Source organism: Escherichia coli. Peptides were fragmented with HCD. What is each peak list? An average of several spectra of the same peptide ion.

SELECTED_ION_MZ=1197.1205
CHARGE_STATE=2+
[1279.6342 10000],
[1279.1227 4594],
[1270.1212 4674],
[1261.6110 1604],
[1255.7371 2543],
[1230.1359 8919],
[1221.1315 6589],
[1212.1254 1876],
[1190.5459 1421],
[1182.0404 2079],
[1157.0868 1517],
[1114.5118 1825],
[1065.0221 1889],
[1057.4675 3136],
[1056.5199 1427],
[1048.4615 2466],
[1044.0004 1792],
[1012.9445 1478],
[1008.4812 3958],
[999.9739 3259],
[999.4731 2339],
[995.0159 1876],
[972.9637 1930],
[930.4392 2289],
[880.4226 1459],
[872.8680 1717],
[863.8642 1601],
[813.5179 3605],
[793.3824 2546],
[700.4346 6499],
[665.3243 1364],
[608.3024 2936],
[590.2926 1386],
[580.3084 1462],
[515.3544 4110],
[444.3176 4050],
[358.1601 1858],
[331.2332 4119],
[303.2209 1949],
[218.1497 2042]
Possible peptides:
1. EDLLHGGAH(ph)KTNQVLGQALLAK - confident, 99%
Calculated mass: 2392.2264 Da
Intensity explained: 33%
Bonds covered: 11 of 21
Protein: Tryptophan synthase beta chain (trpB, P0A879)
Species: Escherichia coli
Residues whose order the peaks leave open: E1-L3, L4-H5, G7-A8, H9-K10, T11-V14, G16-Q17, A21-K22
Fragment matches: y7 = 700.4346, y3 = 331.2332, y5 = 515.3544, y4 = 444.3176, y8 = 813.5179, b5 = 608.3024, b8 = 793.3824, y12 = 1255.7371, y2 = 218.1497, b3 = 358.1601, a5 = 580.3084, b5-H2O = 590.2926, b6 = 665.3243